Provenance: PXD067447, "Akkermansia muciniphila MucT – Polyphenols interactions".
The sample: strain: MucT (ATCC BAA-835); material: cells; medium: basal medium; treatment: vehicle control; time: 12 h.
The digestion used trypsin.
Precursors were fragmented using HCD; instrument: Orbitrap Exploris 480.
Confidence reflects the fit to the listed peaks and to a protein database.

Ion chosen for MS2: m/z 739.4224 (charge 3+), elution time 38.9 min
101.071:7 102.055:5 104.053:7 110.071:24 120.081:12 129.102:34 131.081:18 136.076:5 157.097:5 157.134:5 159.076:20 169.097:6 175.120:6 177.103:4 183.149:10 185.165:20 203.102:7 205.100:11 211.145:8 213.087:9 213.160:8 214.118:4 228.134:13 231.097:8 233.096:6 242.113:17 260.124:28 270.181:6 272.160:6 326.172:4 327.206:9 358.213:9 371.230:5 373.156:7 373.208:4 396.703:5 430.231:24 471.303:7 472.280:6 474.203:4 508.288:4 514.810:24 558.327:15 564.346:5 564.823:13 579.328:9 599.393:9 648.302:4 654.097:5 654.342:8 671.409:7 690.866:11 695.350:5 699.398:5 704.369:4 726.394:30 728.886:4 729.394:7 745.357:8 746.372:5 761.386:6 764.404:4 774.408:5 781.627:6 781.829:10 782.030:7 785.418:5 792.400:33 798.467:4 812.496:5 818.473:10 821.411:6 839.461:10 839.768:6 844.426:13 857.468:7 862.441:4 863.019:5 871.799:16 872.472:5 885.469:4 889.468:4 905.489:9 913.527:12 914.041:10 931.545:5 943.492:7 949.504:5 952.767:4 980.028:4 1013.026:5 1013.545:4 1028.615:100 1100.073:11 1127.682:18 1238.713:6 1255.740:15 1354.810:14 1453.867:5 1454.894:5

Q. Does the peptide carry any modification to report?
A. Negative.

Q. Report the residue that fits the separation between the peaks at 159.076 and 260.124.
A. The residue matching the gap of 101.048 is threonine (T), residue mass 101.048.

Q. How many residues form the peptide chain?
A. It contains 21 residues.

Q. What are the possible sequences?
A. SATMTTGLVVQVPLFIKPGEK
Assignment confidence: 0.90

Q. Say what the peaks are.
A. imm Q at 101.071 | imm E at 102.055 | imm M at 104.053 | imm F at 120.081 | y1-18 at 129.102 | a2 at 131.081 | b2 at 159.076 | PL-28 internal at 183.149 | LV-28 internal at 185.165 | TT internal at 203.102 | TM-28 internal at 205.100 | PL internal at 211.145 | LV internal at 213.160 | VQ internal at 228.134 | TM internal at 233.096 | b3-18 at 242.113 | b3 at 260.124 | GLV internal at 270.181 | TGL internal at 272.160 | y6-18^2 at 327.206 | PLF internal at 358.213 | TGLV internal at 371.230 | b4-18 at 373.156 | TTGL internal at 373.208 | y4 at 430.231 | b5-18 at 474.203 | y9^2 at 514.810 | y5 at 558.327 | y10^2 at 564.346 | PLFIK internal at 599.393 | y6 at 671.409 | b8-18 at 745.357 | y15^2 at 812.496 | y7 at 818.473 | b9-18 at 844.426 | b9 at 862.441 | y16^2 at 863.019 | b10-18 at 943.492 | y9 at 1028.615 | y10 at 1127.682 | y11-17 at 1238.713 | y11 at 1255.740 | y12 at 1354.810 | y13 at 1453.867
Likely interfering peptide: GFDKEAIKFNNNIFAFVSR, charge 3, m/z 739.72; its peaks: y1 at 175.120 | y4 at 508.288 | y5 at 579.328 | b6 at 648.302 | y6 at 726.394 | b7 at 761.386